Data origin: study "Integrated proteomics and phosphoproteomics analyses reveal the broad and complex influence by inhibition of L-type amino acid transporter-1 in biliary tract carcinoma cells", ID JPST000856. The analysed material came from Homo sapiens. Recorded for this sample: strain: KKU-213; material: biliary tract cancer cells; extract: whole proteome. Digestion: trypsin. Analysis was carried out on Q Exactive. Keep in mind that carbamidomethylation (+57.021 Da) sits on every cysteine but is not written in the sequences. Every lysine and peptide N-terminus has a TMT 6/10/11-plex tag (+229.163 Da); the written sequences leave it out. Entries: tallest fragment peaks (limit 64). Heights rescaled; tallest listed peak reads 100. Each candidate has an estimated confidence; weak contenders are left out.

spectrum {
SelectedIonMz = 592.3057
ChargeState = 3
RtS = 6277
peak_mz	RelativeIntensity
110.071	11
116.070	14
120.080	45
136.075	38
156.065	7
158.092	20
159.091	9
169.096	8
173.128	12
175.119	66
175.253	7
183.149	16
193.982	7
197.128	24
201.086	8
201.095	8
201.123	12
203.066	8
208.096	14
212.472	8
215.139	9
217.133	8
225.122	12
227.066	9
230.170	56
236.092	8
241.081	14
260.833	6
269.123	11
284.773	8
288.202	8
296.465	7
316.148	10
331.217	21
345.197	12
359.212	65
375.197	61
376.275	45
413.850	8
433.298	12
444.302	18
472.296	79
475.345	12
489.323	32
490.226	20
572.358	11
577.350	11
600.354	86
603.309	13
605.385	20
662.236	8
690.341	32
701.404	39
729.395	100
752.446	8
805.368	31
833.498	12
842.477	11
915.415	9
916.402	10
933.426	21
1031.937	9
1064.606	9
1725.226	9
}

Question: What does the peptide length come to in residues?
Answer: Number of residues: 13.

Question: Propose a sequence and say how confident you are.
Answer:
1. ELQELQDSLN(+0.98)AER (confidence 0.99)

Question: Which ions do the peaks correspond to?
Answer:
729.395: b4
600.354: b3
472.296: b2
175.119: y1
359.212: b1
375.197: y3
230.170: intact tag
701.404: a4
690.341: y6
805.368: y7
331.217: a1
933.426: y8
490.226: y4
158.092: y1-NH3
444.302: a2
603.309: y5
173.128: internal SL-CO
201.123: internal SL
572.358: a3
842.477: b5
916.402: y8-NH3
316.148: internal DSL
915.415: y8-H2O
201.086: internal AE
203.066: internal DS

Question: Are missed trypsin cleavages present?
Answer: Count: 0.